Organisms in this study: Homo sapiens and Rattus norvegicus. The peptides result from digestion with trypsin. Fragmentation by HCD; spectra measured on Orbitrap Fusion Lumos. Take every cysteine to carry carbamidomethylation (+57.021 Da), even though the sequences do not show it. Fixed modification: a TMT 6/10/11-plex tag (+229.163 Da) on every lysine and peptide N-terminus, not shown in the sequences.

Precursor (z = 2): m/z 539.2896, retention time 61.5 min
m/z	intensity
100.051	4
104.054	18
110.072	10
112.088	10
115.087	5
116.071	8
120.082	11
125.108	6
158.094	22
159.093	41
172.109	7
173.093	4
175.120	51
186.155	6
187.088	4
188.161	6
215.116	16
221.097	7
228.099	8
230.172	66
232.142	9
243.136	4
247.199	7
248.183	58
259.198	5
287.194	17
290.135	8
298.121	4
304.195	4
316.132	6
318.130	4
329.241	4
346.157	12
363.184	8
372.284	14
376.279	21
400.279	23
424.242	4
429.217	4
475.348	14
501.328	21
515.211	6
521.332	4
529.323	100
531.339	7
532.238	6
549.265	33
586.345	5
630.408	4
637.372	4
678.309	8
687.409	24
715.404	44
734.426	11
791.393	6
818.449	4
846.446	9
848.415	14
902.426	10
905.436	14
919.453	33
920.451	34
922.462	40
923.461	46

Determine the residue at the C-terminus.
R, that is, arginine.

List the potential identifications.
GLEWMGR [near certain]

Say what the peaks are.
immonium M at 104.054 | immonium R-NH3 at 112.088 | y(1)-NH3 at 158.094 | immonium W at 159.093 | y(1) at 175.120 | y(2)-NH3 at 215.116 | whole tag at 230.172 | y(2) at 232.142 | internal-LE at 243.136 | a(1) at 259.198 | b(1) at 287.194 | internal-WM-CO at 290.135 | internal-EW-H2O at 298.121 | internal-EW at 316.132 | internal-WM at 318.130 | y(3)-NH3 at 346.157 | y(3) at 363.184 | a(2) at 372.284 | b(2) at 400.279 | internal-LEW at 429.217 | a(3) at 501.328 | b(3) at 529.323 | y(4)-NH3 at 532.238 | y(4) at 549.265 | y(5) at 678.309 | a(4) at 687.409 | b(4) at 715.404 | y(6) at 791.393 | a(5) at 818.449 | b(5) at 846.446